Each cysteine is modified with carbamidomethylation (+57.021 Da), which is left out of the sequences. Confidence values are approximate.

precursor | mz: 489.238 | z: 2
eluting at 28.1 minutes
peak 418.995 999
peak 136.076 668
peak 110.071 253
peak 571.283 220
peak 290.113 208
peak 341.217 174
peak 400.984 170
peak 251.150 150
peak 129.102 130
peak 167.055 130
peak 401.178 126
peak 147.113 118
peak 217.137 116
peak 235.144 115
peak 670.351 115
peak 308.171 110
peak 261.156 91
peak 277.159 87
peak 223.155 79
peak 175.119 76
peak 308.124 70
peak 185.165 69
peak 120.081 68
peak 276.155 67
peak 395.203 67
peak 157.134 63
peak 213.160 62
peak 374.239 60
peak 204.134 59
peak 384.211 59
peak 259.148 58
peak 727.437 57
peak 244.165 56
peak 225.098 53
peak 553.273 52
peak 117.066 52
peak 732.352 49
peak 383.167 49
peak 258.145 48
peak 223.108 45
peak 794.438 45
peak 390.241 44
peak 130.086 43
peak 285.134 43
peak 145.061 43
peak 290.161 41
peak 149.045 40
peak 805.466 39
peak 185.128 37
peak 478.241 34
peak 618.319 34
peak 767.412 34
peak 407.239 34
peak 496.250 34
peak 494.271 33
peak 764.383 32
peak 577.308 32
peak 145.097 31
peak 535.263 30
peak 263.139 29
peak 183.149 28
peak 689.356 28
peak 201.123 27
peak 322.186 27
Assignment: GSYVGIHSTG [moderate]
Identified fragments: 110.07 H immonium, 117.07 a2, 136.08 Y immonium, 145.06 b2, 290.11 b3-18, 308.12 b3, 308.17 int(GIH), 383.17 y4-18, 395.20 int(GIHS), 401.18 y4, 407.24 int(VGIH), 496.25 y5-18, 553.27 y6-18, 571.28 y6, 670.35 y7

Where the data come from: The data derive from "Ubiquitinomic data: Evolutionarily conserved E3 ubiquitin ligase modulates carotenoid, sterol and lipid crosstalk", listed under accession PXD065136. The sample comes from Phaffia rhodozyma. The sample: strain: CBS 6938; genotype: wild type; material: cells; time: 12 h culture; extract: K-ε-GG ubiquitin remnant peptide enrichment. Proteolytic enzyme: trypsin. Acquisition: HCD on Q Exactive HF-X.